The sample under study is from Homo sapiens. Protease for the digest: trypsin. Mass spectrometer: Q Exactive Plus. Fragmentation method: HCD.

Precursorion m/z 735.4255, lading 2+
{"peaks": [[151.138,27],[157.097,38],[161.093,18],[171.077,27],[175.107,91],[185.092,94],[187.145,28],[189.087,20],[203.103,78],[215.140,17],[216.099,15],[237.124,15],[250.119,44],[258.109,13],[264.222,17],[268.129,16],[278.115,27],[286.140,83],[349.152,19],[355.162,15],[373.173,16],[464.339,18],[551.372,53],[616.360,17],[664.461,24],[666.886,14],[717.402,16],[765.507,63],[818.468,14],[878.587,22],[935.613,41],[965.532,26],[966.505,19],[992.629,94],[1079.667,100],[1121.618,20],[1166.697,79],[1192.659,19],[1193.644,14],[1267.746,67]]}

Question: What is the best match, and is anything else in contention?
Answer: TTTSSGGLTISSLLK[Label:2H(4)] - high, 99%

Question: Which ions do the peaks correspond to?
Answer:
ion	m/z
y11	1079.667
y10	992.629
b2-H2O	185.092
a2	175.107
b3-H2O	286.140
y12	1166.697
b2	203.103
y13	1267.746
y7	765.507
y5	551.372
y9	935.613
internal-LT-CO	187.145
internal-TS-H2O	171.077
y1	151.138
y6	664.461
y8	878.587
internal-TS	189.087
y4	464.339
internal-TS-CO	161.093
internal-LT	215.140
y2	264.222
b4-H2O	373.173

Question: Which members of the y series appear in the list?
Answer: y1, y2, y4, y5, y6, y7, y8, y9, y10, y11, y12 and y13.

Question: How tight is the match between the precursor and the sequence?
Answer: Theory gives m/z 735.4216; the error is then +5.3 ppm.

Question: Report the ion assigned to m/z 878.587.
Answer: You are looking at y8 at m/z 878.587, which corresponds to the last 8 residues (LTISSLLK), charge 1+.